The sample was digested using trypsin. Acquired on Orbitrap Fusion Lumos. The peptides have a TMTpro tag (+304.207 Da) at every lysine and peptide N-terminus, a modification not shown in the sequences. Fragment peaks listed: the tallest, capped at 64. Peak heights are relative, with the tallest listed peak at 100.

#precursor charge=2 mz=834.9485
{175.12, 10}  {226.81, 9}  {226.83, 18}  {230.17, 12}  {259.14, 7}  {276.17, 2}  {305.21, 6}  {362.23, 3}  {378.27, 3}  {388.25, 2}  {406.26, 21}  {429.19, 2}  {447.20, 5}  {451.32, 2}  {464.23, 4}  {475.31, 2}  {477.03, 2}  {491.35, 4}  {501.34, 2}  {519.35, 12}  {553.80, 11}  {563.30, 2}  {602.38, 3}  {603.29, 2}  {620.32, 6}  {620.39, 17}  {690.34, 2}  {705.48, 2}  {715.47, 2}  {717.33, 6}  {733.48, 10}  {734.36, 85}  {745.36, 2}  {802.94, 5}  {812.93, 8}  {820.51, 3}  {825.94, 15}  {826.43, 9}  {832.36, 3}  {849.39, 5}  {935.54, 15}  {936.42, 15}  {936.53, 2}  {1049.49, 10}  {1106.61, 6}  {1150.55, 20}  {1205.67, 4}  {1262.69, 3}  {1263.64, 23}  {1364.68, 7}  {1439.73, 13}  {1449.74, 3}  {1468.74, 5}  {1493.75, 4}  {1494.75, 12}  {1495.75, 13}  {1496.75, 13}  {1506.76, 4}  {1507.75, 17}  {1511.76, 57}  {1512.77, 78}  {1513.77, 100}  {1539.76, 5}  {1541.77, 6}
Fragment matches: y1 +R 175.12, y2 +T 276.17, y4 +GM 464.23, y5 +V 563.30, y6 +G 620.32, y7 +N 734.36, y8 +D 849.39, y9 +S 936.42, y11 +TI 1150.55, y12 +L 1263.64, b1 +T 406.26, b2 +L 519.35, b3 +T 620.39, b4 +I 733.48, b5 +S 820.51, b6 +D 935.54, b8 +NG 1106.61, b9 +V 1205.67, b10 +G 1262.69, y2-NH3 259.14, y4-NH3 447.20, y6-NH3 603.29, y7-NH3 717.33, y8-NH3 832.36, b2-H2O 501.34, b3-H2O 602.38, b4-H2O 715.47, a1 378.27, a2 491.35, a4 705.48, precursor-H2O++ 825.94, precursor-NH3++ 826.43, cleaved tag 305.21
Leading candidate: TLTISDNGVGMTR
Confidence: 99%
Mods: only the fixed ones
Formula: C63[13C]7H122N18[15N]2O24S
Theoretical neutral mass: 1667.8837 Da
Precursor error: -0.8 ppm
Bond coverage: 12 of 12
Neutral mass: 1667.882 Da
Order not fixed by the main ion series: none